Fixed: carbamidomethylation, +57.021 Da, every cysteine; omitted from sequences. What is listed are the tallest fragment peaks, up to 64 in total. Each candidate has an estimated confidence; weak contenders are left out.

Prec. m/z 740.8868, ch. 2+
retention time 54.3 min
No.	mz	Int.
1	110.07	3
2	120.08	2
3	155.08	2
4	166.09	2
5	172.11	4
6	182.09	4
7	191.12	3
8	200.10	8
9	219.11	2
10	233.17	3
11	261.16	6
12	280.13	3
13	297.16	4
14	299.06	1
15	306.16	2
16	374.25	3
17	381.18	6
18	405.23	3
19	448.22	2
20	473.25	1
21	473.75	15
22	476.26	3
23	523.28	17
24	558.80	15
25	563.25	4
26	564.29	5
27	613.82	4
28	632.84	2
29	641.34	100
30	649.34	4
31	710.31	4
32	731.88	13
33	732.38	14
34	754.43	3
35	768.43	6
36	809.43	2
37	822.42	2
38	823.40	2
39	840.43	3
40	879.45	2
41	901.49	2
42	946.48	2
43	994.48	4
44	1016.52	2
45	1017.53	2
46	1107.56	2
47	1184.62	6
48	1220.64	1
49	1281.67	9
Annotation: 110.07 = immonium H, 120.08 = immonium F, 166.09 = y1, 172.11 = a2, 182.09 = b2-H2O, 200.10 = b2, 219.11 = y2-H2O, 233.17 = internal FI-CO, 261.16 = internal FI, 280.13 = b3-NH3, 297.16 = b3, 306.16 = internal PAH, 381.18 = internal PPAD, 405.23 = internal PAHV, 448.22 = b5-NH3, 473.25 = y4, 476.26 = internal PAHVA, 563.25 = b6-NH3, 564.29 = b11-H2O²⁺, 613.82 = b12-H2O²⁺, 641.34 = y6, 649.34 = b13-H2O²⁺, 710.31 = b7-NH3, 731.88 = precursor-H2O²⁺, 732.38 = precursor-H2O²⁺ M+1, 754.43 = y7, 822.42 = b8-H2O, 823.40 = b8-NH3, 840.43 = b8, 901.49 = y8, 1016.52 = y9, 1017.53 = y9 M+1, 1184.62 = y11, 1281.67 = y12
Best hit: QAPPADFIPAHVAF 0.99
Modified residues: none; Theoretical neutral mass: 1479.7510 Da; Error: +5.4 ppm; Share of listed intensity explained: 76%; Protein: EF-hand domain-containing protein 1 (EFHC1, Q5JVL4); Measured neutral mass: 1479.759 Da; Order not shown by the fragments: Q1-A2, P4-A5, P9-A10, H11-A13

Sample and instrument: Sample origin: Homo sapiens. Fragmentation mode: HCD.